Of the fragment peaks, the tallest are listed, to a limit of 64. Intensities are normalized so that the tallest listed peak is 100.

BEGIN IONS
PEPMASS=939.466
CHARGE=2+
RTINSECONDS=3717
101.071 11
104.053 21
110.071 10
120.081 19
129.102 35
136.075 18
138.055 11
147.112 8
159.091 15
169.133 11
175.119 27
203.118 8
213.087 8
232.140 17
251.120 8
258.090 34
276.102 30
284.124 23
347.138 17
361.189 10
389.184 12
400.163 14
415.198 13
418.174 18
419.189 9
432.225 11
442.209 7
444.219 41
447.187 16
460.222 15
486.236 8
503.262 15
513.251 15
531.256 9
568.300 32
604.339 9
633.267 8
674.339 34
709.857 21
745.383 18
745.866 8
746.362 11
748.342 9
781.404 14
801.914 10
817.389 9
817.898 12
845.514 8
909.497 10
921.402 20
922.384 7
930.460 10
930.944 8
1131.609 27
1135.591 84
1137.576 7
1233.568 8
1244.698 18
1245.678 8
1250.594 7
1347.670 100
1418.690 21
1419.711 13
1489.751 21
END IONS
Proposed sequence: GSMIAAPDPEKMFQLSR
Confidence: very high, 99%
Other candidates: none
PTMs: none
Monoisotopic mass: 1876.9175 Da
Explained intensity: 57%
Source protein: Alpha-mannosidase 2C1 (MAN2C1, Q9NTJ4)
Position in protein: 159-175
Measured neutral mass: 1876.917 Da
Peak annotations:
  101.071 Q immonium
  104.053 M immonium
  120.081 F immonium
  175.119 y1
  213.087 internal PD
  258.090 b3-H2O
  276.102 b3
  284.124 internal APD
  361.189 a4
  389.184 b4
  432.225 a5
  442.209 b5-H2O
  460.222 b5
  486.236 internal PEKM
  503.262 a6
  513.251 b6-H2O
  531.256 b6
  568.300 y9²⁺
  674.339 y11²⁺
  709.857 y12²⁺
  745.383 y13²⁺
  781.404 y6
  801.914 y14²⁺
  909.497 y7
  930.460 prec-H2O²⁺
  930.944 prec-NH3²⁺
  1135.591 y9
  1347.670 y11
  1489.751 y13

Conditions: The sample material stems from Homo sapiens. Sample conditions: material: ejaculated spermatozoa. Enzymatic digestion was performed using trypsin. The method of fragmentation was HCD.